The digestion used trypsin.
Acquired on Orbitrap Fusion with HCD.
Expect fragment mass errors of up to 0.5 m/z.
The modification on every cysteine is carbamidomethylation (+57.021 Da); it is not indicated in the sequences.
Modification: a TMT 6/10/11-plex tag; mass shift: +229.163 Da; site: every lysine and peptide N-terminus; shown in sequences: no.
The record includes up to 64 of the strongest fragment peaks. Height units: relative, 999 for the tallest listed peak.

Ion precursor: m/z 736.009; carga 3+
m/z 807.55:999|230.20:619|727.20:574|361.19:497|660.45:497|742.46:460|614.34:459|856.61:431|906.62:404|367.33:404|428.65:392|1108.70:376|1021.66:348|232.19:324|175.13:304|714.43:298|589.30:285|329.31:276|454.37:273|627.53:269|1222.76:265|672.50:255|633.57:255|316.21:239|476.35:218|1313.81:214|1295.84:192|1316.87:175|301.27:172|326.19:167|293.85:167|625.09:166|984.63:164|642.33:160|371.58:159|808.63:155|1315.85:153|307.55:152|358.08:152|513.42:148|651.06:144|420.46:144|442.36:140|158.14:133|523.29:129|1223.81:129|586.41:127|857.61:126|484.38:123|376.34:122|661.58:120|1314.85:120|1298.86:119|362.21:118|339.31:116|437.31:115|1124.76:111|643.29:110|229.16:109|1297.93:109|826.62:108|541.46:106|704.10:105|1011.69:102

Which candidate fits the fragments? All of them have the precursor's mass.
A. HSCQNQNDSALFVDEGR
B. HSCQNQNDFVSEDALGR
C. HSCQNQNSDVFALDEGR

Answer: C

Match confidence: 0.99
Ions assigned: 158.14 y1-NH3, 175.13 y1, 232.19 y2, 339.31 a1, 361.19 y3, 362.21 y3 isotope, 367.33 b1, 428.65 b5++, 454.37 b2, 476.35 y4, 586.41 a3, 589.30 y5, 614.34 b3, 651.06 b9++, 660.45 y6, 661.58 y6 isotope, 714.43 a4, 742.46 b4, 807.55 y7, 808.63 y7 isotope, 856.61 b5, 857.61 b5 isotope, 906.62 y8, 984.63 b6, 1021.66 y9, 1108.70 y10, 1222.76 y11, 1223.81 y11 isotope